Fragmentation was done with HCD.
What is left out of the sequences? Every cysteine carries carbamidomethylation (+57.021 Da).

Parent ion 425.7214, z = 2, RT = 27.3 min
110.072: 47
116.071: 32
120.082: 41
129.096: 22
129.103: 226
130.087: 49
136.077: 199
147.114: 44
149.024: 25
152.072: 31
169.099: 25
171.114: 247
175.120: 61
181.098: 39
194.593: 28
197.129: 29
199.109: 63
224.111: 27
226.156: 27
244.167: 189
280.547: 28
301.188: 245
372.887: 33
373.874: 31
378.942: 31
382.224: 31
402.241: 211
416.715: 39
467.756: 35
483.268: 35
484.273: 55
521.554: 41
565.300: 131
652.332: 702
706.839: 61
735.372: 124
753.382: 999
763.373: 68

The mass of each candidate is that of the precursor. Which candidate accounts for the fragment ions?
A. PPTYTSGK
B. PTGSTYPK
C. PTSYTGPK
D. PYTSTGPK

C, PTSYTGPK.

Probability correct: 99%
Identified fragments: 147.114 [y1]; 244.167 [y2]; 301.188 [y3]; 402.241 [y4]; 565.300 [y5]; 652.332 [y6]; 753.382 [y7]; 199.109 [b2]; 129.103 [y1-H2O]; 130.087 [y1-NH3]; 226.156 [y2-H2O]; 735.372 [y7-H2O]; 181.098 [b2-H2O]; 171.114 [a2]; 416.715 [precursor-H2O++]; 136.077 [imm(Y)]